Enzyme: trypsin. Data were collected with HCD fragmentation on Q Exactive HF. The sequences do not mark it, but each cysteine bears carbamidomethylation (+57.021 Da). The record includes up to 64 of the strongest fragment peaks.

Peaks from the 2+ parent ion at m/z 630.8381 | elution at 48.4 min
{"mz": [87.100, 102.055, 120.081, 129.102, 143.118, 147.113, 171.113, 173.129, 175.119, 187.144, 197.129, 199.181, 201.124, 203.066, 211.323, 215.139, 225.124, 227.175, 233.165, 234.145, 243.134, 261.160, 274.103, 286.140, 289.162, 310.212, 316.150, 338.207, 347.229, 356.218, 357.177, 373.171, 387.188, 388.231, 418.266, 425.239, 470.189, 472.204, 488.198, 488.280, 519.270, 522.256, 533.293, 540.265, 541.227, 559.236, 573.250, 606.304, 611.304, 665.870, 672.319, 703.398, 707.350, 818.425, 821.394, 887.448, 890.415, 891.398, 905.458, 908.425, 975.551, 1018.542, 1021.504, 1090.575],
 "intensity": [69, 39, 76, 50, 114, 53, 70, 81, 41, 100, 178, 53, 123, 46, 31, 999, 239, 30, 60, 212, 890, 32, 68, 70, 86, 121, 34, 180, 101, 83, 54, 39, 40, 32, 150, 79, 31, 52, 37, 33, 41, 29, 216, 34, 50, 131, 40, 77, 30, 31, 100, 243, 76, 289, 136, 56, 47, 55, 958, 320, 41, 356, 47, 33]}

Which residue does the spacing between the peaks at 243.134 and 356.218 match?
Here the gap is 113.084, a match for leucine or isoleucine (L/I) with its residue mass of 113.084.

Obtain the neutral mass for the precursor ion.
Applying (m/z − 1.00728) × 2 yields 1259.662 Da.

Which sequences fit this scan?
ELISN(deam)AVDAISK
Certainty: 99%

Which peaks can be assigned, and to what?
ion	m/z
a1	102.055
y1-H2O	129.102
internal AV-CO	143.118
y1	147.113
internal AV	171.113
internal IS-CO	173.129
internal LI-CO	199.181
internal IS	201.124
internal SN(deam)	203.066
a2	215.139
b2-H2O	225.124
internal LI	227.175
y2	234.145
b2	243.134
internal SN(deam)A	274.103
internal N(deam)AV	286.140
internal ISN(deam)	316.150
b3-H2O	338.207
y3	347.229
b3	356.218
internal AVDA	357.177
internal SN(deam)AV	373.171
internal ISN(deam)A	387.188
y4	418.266
b4-H2O	425.239
y5	533.293
b5-H2O	540.265
b6-H2O	611.304
y7	703.398
y8	818.425
y9-H2O	887.448
y9	905.458
y10	1018.542

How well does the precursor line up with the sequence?
Calc. m/z 630.8377, error +0.6 ppm.